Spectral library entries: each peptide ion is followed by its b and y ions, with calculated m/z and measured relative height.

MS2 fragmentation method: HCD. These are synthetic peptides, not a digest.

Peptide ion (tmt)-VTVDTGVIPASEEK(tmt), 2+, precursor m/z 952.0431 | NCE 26
329.239: 333 "b1", 376.276: 222 "y1", 430.286: 111 "b2", 505.318: 111 "y2", 529.355: 111 "b3",
644.382: 555 "b4", 745.429: 111 "b5", 889.483: 999 "y6", 901.519: 444 "b7", 1002.567: 222 "y7",
1014.603: 666 "b8", 1158.657: 111 "y9", 1259.704: 333 "y10", 1374.731: 222 "y11", 1574.848: 222 "y13"

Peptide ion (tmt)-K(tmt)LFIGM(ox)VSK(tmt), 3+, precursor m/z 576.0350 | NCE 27
350.760: 150 "b2^2", 376.276: 160 "y1", 424.294: 649 "b3^2", 463.308: 549 "y2", 480.836: 999 "b4^2",
509.347: 340 "b5^2", 513.796: 60 "y7^2", 562.376: 390 "y3", 582.864: 509 "b6^2", 587.428: 50 "b1",
632.399: 480 "b7^2", 675.915: 90 "b8^2", 709.412: 80 "y4", 766.433: 340 "y5", 847.581: 60 "b3",
879.517: 130 "y6"

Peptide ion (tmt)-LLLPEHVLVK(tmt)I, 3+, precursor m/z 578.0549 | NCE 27
400.794: 10 "y5^2", 456.338: 20 "b2", 466.792: 999 "b6^2", 469.323: 130 "y6^2", 489.360: 290 "y2",
516.326: 919 "b7^2", 569.422: 90 "b3", 572.868: 480 "b8^2", 582.371: 20 "y8^2", 588.428: 370 "y3",
622.402: 200 "b9^2", 701.512: 599 "y4", 795.518: 220 "b5", 800.581: 210 "y5", 932.577: 30 "b6"

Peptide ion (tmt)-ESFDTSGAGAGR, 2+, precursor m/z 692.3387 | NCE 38
175.119: 290 "y1", 232.140: 80 "y2", 359.213: 350 "b1", 360.199: 70 "y4", 446.245: 150 "b2",
488.258: 90 "y6", 575.290: 120 "y7", 593.313: 110 "b3", 676.337: 999 "y8", 708.340: 809 "b4",
791.364: 200 "y9", 809.388: 110 "b5", 896.420: 170 "b6", 953.441: 250 "b7", 1024.479: 120 "b8",
1025.465: 430 "y11", 1081.500: 160 "b9", 1209.558: 150 "b11"

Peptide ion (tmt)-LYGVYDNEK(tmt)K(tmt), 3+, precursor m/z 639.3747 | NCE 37
343.254: 579 "b1", 367.270: 230 "y2^2", 376.276: 300 "y1", 431.792: 70 "y3^2", 488.813: 999 "y4^2",
506.318: 250 "b2", 546.327: 70 "y5^2", 563.339: 190 "b3", 627.858: 170 "y6^2", 662.407: 230 "b4",
677.393: 50 "y7^2", 705.903: 310 "y8^2", 733.534: 60 "y2", 770.924: 100 "b9^2", 787.435: 609 "y9^2",
825.471: 80 "b5", 940.498: 450 "b6", 976.619: 80 "y4", 1054.541: 80 "b7", 1091.646: 80 "y5",
1183.583: 100 "b8", 1254.709: 160 "y6", 1410.799: 40 "y8"

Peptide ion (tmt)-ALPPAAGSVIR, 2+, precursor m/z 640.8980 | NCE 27
175.119: 170 "y1", 288.203: 10 "y2", 301.207: 390 "b1", 385.730: 20 "y8^2", 414.291: 999 "b2",
434.256: 120 "y9^2", 511.344: 30 "b3", 531.325: 10 "y5", 602.362: 20 "y6", 679.434: 30 "b5",
750.471: 10 "b6", 770.452: 60 "y8", 867.505: 599 "y9", 894.525: 30 "b8", 980.589: 100 "y10",
993.593: 40 "b9", 1106.677: 40 "b10"

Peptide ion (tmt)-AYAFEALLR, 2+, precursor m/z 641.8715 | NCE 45
175.119: 999 "y1", 288.203: 110 "y2", 301.207: 440 "b1", 401.287: 50 "y3", 464.271: 340 "b2",
472.324: 310 "y4", 535.308: 619 "b3", 601.367: 50 "y5", 682.376: 380 "b4", 748.435: 50 "y6",
811.419: 579 "b5", 819.472: 80 "y7", 882.456: 260 "b6", 982.536: 50 "y8", 995.540: 30 "b7"

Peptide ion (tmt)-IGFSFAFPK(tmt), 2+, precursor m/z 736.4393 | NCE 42
343.254: 290 "b1", 376.276: 240 "y1", 400.276: 230 "b2", 463.271: 20 "y6^2", 473.328: 999 "y2",
547.344: 150 "b3", 620.397: 130 "y3", 634.376: 210 "b4", 691.434: 60 "y4", 781.445: 180 "b5",
838.502: 20 "y5", 852.482: 190 "b6", 925.534: 20 "y6", 999.550: 60 "b7", 1129.624: 20 "y8"

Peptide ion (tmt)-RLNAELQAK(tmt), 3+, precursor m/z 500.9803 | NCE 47
193.639: 220 "b1^2", 307.203: 280 "b3^2", 342.721: 130 "b4^2", 376.276: 999 "y1", 386.271: 230 "b1",
407.243: 609 "b5^2", 447.313: 739 "y2", 463.785: 90 "b6^2", 527.814: 120 "b7^2", 575.371: 300 "y3",
613.398: 90 "b3", 684.435: 70 "b4", 688.456: 120 "y4", 813.478: 360 "b5", 926.562: 60 "b6"

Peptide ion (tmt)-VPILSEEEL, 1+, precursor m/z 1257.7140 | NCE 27
329.239: 959 "b1", 426.291: 30 "b2", 539.375: 350 "b3", 606.262: 40 "y5", 652.460: 470 "b4",
719.346: 50 "y6", 739.492: 210 "b5", 868.534: 310 "b6", 929.483: 999 "y8", 997.577: 360 "b7",
1126.619: 410 "b8"

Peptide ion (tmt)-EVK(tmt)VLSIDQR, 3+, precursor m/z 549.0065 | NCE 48
175.119: 260 "y1", 303.178: 999 "y2", 359.213: 220 "b1", 408.273: 190 "b3^2", 418.204: 10 "y3",
457.807: 150 "b4^2", 458.281: 100 "b2", 514.349: 100 "b5^2", 557.865: 60 "b6^2", 618.321: 20 "y5",
671.921: 20 "b8^2", 830.473: 20 "y7"

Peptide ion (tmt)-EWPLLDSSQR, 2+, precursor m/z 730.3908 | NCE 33
175.119: 210 "y1", 303.178: 20 "y2", 359.213: 669 "b1", 390.210: 20 "y3", 458.248: 20 "y8^2",
477.242: 999 "y4", 545.292: 490 "b2", 551.288: 20 "y9^2", 592.269: 60 "y5", 642.345: 40 "b3",
705.353: 70 "y6", 755.429: 190 "b4", 818.437: 50 "y7", 868.513: 120 "b5", 915.489: 529 "y8",
983.540: 470 "b6", 1070.572: 40 "b7", 1101.569: 270 "y9", 1157.604: 30 "b8", 1285.663: 40 "b9"

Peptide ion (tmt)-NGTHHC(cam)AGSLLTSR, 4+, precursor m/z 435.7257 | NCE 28
175.119: 153 "y1", 238.645: 71 "y4^2", 262.151: 153 "y2", 355.501: 82 "b8^3", 363.199: 999 "y3",
384.512: 59 "b9^3", 388.704: 71 "b5^2", 468.719: 223 "b6^2", 476.283: 505 "y4", 502.282: 35 "b3",
504.238: 188 "b7^2", 532.748: 341 "b8^2", 576.264: 458 "b9^2", 589.367: 71 "y5", 619.807: 47 "y11^2",
632.806: 106 "b10^2", 639.341: 165 "b4", 776.400: 35 "b5"